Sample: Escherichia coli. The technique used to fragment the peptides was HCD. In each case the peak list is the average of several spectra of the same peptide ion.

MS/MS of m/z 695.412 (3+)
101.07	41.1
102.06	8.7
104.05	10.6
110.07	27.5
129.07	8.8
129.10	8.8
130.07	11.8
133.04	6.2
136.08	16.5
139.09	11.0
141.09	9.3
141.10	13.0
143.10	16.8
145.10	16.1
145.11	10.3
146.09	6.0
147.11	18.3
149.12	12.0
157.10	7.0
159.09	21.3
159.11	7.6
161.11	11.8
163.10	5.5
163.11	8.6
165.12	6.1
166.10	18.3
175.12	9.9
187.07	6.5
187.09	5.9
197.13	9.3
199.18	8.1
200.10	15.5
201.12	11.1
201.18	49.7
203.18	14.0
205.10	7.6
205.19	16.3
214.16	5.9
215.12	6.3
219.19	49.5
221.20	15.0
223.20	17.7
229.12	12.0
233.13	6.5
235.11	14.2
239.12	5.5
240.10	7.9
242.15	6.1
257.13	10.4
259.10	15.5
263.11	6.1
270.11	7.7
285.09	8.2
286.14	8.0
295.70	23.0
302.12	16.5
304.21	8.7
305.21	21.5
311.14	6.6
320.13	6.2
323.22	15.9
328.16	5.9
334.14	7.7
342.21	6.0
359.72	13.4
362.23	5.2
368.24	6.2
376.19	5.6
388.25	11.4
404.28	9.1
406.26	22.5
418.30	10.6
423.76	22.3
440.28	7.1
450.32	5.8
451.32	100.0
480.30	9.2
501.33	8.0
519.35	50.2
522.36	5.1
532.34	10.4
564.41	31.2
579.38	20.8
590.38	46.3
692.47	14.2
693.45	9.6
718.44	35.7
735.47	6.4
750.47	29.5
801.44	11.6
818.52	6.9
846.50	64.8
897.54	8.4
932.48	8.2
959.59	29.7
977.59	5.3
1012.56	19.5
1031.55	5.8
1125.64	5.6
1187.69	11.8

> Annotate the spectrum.
y1 (451.32), y2 (564.41), y3 (693.45), y4 (750.47), y5 (897.54), y6 (1012.56), y7 (1125.64), b1 (406.26), b2 (519.35), b3 (590.38), b4 (718.44), b5 (846.50), b6 (959.59), b8 (1187.69), b2-H2O (501.33), a5 (818.52), int DFG (320.13), int AQQ (328.16), int FGE (334.14), int LID (342.21), int IDF (376.19), imm. Q (101.07), imm. E (102.06), cleaved tag (305.21)

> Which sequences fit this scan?
[iTRAQ8plex]-TLAQQLIDFGEIK[iTRAQ8plex] (prob. 99%)

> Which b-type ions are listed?
b1, b2, b3, b4, b5, b6 and b8.

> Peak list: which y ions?
y1, y2, y3, y4, y5, y6 and y7.

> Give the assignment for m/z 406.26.
Peak at m/z 406.26, assigned b1: the first residue (T), charge 1+.